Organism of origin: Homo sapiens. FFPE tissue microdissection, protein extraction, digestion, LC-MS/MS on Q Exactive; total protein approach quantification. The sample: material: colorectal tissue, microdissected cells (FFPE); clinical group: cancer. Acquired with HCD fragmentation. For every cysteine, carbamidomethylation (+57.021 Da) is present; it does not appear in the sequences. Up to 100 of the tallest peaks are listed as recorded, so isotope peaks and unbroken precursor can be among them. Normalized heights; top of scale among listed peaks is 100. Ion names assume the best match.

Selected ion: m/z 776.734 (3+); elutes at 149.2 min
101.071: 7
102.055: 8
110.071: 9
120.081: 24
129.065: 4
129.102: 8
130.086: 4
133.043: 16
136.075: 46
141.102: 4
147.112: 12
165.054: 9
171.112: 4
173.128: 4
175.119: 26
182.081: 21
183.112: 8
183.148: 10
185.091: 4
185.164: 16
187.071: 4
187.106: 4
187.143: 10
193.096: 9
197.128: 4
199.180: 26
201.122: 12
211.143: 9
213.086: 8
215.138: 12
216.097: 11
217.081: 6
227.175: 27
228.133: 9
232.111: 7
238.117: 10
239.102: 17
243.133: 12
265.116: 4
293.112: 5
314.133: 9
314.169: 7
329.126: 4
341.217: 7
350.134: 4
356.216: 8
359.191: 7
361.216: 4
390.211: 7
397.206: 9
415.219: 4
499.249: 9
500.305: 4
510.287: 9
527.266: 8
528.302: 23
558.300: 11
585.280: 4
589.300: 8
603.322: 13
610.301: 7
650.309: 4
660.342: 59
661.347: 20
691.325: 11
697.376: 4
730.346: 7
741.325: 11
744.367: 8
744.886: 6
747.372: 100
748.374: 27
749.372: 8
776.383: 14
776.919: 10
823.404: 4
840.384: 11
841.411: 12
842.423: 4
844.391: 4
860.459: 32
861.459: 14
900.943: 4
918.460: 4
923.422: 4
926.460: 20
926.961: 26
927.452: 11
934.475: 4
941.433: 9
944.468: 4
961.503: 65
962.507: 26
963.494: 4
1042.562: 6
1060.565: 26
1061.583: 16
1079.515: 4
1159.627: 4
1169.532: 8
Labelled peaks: 175.119 y1 +R; 361.216 y3 +SV; 603.322 y5 +NQ; 660.342 y6 +G; 747.372 y7 +S; 860.459 y8 +L; 961.503 y9 +T; 1060.565 y10 +V; 1159.627 y11 +V; 900.943 y17 2+; 227.175 b2 +LL; 356.216 b3 +E; 528.302 b5 +AT; 841.411 b8 +PDT; 1169.532 b11 +PAC; 730.346 y7-NH3; 944.468 y9-NH3; 1042.562 y10-H2O; 510.287 b5-H2O; 823.404 b8-H2O; 199.180 a2; 500.305 a5; 173.128 internal-VT-CO; 183.112 internal-VT-H2O; 185.091 internal-PD-CO; 187.106 internal-SV; 187.143 internal-TL-CO; 197.128 internal-TL-H2O; 201.122 internal-VT; 213.086 internal-PD; 215.138 internal-TL; 216.097 internal-QS; 217.081 internal-DT; 243.133 internal-LE; 314.133 internal-TPD; 314.169 internal-LEA; 329.126 internal-PAC; 359.191 internal-TLSG; 415.219 internal-LEAT; 527.266 internal-PACVV; 101.071 imm. Q; 102.055 imm. E; 133.043 imm. C(cam); 661.347 y6 isotope; 748.374 y7 isotope; 749.372 y7 2nd isotope; 861.459 y8 isotope; 962.507 y9 isotope
Top hit: LLEATPDTPACVVTLSGNQSVR, 0.99
Molecular formula: C98H166N28O35S
Matched intensity: 60%
Bond coverage: 13 of 21
Species: Homo sapiens